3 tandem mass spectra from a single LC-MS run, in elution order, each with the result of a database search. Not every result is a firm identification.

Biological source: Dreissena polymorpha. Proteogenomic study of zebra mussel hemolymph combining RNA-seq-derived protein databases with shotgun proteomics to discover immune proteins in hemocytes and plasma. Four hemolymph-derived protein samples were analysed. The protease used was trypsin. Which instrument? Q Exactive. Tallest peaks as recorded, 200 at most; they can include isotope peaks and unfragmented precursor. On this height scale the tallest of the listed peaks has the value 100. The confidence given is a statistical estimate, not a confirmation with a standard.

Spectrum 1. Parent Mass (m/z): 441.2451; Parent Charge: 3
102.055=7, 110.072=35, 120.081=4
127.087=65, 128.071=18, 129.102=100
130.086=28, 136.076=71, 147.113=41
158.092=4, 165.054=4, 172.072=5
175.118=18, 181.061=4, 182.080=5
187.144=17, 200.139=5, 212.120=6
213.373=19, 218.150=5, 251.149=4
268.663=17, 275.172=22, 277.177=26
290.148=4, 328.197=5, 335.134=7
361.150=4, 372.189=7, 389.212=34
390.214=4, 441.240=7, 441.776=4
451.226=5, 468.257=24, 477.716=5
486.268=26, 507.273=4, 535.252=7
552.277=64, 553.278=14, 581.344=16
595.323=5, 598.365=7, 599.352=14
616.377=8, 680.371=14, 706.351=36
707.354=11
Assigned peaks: nothing assigned
Match: no reliable match

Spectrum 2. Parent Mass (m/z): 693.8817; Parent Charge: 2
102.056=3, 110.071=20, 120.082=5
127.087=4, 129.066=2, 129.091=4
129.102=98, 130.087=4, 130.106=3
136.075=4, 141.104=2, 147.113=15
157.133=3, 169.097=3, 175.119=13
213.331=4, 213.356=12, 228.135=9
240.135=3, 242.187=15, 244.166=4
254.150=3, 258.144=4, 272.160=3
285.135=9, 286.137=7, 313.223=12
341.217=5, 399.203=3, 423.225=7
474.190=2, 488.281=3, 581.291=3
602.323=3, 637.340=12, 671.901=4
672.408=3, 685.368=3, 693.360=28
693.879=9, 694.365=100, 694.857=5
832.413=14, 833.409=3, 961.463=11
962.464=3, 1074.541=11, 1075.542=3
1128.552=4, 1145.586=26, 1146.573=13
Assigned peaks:
147.113: y1
488.281: y4
602.323: y5
832.413: y7
961.463: y8
1074.541: y9
1145.586: y10
637.340: y11^2
242.187: b2
313.223: b3
129.102: y1-H2O
130.087: y1-NH3
1128.552: y10-NH3
685.368: p-NH3^2
693.879: p^2
102.056: imm E
130.106: y1-H2O+i
833.409: y7+i
962.464: y8+i
1075.542: y9+i
Match: LKALETENNNLK
Posterior probability: 99%
PTMs: none
Elemental formula: C59H103N17O21
Error: -1.9 ppm

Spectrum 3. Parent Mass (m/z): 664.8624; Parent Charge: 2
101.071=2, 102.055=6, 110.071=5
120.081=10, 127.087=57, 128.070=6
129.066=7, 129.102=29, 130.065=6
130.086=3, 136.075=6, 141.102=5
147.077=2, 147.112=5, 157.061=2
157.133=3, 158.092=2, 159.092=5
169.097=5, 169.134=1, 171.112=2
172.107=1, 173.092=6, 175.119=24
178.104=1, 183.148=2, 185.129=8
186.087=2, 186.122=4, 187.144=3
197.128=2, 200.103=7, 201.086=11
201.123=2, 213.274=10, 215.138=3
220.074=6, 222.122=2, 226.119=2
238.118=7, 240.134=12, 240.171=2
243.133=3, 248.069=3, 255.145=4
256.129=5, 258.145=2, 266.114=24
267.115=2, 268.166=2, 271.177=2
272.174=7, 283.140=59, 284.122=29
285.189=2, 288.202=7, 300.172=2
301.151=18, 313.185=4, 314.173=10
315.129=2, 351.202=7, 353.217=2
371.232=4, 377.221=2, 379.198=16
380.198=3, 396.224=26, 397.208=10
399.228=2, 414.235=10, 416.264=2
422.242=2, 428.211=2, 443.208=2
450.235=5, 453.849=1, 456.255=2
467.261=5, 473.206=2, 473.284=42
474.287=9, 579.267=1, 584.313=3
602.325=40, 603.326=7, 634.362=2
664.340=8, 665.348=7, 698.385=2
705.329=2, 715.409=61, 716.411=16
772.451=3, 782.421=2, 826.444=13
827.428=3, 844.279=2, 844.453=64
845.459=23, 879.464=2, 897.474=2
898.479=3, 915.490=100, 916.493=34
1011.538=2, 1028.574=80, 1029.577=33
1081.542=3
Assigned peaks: nothing assigned
Match: unassigned